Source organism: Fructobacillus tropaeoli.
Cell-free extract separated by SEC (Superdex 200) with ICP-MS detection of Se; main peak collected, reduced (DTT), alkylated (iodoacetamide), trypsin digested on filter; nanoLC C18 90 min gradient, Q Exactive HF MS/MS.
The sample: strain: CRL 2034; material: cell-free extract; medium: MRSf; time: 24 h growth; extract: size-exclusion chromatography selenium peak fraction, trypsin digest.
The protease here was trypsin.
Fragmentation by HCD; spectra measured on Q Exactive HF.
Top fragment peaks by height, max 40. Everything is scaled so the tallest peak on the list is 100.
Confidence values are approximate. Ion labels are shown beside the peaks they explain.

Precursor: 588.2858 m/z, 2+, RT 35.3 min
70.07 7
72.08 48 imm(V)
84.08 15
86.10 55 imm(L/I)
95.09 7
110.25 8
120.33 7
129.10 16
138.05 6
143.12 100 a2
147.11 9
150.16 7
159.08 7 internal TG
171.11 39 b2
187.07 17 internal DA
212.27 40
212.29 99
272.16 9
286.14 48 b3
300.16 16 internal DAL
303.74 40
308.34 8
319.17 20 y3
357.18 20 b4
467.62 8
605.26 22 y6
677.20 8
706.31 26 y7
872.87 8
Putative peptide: AVDALTGNDSGR, probability 99%
Calculated mass: 1174.5578 Da
Precursor error: -0.7 ppm
Share of listed intensity explained: 58%
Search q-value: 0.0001
Residues whose order the peaks leave open: A1-V2, G7-D9, S10-R12